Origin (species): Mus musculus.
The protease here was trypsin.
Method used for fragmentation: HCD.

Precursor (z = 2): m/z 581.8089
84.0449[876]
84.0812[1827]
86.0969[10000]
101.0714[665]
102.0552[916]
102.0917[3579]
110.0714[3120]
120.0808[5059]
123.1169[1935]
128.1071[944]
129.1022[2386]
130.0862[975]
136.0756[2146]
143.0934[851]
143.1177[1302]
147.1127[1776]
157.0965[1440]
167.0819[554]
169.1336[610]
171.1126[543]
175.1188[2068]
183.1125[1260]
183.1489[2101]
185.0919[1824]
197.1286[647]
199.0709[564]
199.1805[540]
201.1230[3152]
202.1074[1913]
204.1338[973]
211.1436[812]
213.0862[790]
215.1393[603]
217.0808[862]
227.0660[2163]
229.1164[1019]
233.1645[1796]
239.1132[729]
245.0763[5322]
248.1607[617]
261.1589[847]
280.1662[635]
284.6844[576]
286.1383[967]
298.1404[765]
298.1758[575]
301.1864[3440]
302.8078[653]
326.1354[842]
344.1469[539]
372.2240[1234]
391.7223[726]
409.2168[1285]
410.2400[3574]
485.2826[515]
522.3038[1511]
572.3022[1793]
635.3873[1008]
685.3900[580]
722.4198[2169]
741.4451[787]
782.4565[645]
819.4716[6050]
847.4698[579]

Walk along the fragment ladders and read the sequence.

For the precursor at m/z 581.8089 in charge state 2+, the neutral mass is 1161.603 Da.

y ladder from the C-terminus, baseline water + proton = 19.018:
y1 175.1188: +156.1010 = R
y3 409.2168: +234.0980 = possibly A + Y, or F + S, or H + P
y4 522.3038: +113.0870 = L/I
y5 635.3873: +113.0835 = L/I
y6 722.4198: +87.0325 = S
y7 819.4716: +97.0518 = P
Final y -> MH+: 343.14 = a gap that this step does not resolve

Stepping through the b ions from the N-terminus, beginning from a proton (1.007):
b2 245.0763: +244.0690 = possibly D + E, or M(+15.99) + P
b3 344.1469: +99.0706 = V

Combined: [gap 244.0690]VPSLL[gap 234.0980]R. These steps give only the mass of each gap. Any L could be I.

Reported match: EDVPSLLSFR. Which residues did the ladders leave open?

Gap 244.0690 -> ED (244.070)
Gap 234.0980 -> SF (234.100)
Total: 1161.603 Da calculated, 1161.603 Da from the precursor.

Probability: 99%
Ions assigned:
m/z 175.1188: y1
m/z 409.2168: y3
m/z 522.3038: y4
m/z 635.3873: y5
m/z 722.4198: y6
m/z 819.4716: y7
m/z 410.2400: y7²⁺
m/z 245.0763: b2
m/z 344.1469: b3
m/z 227.0660: b2-H2O
m/z 326.1354: b3-H2O
m/z 102.0552: a1
m/z 217.0808: a2
m/z 157.0965: internal PS-CO
m/z 167.0819: internal PS-H2O
m/z 169.1336: internal VP-CO
m/z 183.1125: internal SL-H2O
m/z 185.0919: internal PS
m/z 197.1286: internal VP
m/z 201.1230: internal SL
m/z 280.1662: internal PSL-H2O
m/z 298.1758: internal PSL
m/z 84.0449: Imm-E-H2O
m/z 86.0969: Imm-L/I
m/z 120.0808: Imm-F